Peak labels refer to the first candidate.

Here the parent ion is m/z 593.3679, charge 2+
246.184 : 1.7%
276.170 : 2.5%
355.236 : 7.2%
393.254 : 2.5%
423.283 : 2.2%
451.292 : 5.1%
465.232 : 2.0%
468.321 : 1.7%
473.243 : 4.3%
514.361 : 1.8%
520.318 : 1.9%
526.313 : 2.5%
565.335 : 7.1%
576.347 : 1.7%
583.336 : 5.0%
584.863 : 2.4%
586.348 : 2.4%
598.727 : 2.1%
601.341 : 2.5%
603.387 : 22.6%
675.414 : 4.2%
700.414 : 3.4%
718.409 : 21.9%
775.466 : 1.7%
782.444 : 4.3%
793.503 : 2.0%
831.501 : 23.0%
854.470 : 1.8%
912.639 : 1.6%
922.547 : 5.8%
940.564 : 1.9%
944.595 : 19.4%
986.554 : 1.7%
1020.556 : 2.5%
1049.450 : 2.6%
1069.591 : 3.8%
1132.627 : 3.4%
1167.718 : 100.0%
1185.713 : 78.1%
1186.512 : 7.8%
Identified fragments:
y2 246.18
b3 355.24
y3 393.25
b4-NH3 451.29
b4 468.32
internal DPIF 473.24
y9-H2O 2+ 520.32
b9-NH3 2+ 526.31
b5-H2O 565.34
b5 583.34
parent-NH3 2+ 584.86
y5-NH3 586.35
y5 603.39
y6-H2O 700.41
y6 718.41
b7-H2O 775.47
b7 793.50
y7 831.50
b8-H2O 922.55
b8 940.56
y8 944.60
Candidate peptides:
* QLILDPIFKV: confident
Modified residues: none
Share of listed intensity explained: 39%
Bonds covered: 6 of 9
Neutral mass: 1184.721 Da

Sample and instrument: The sample was taken from Homo sapiens. Islets lysed by bead beating in IGEPAL buffer; HLA-I complexes immunoprecipitated with W6/32 beads, peptides acid-eluted, 5 kDa filtered, C18 cleaned; nanoElute Aurora C18 60 min gradient on timsTOF SCP, DDA-PASEF. Sample conditions: material: pancreatic islets; clinical group: non-diabetic donor; treatment: none (untreated); extract: HLA class I-bound peptides (W6/32 immunoprecipitation). The experiment did not involve protease digestion of the sample. Acquisition was done on timsTOF SCP.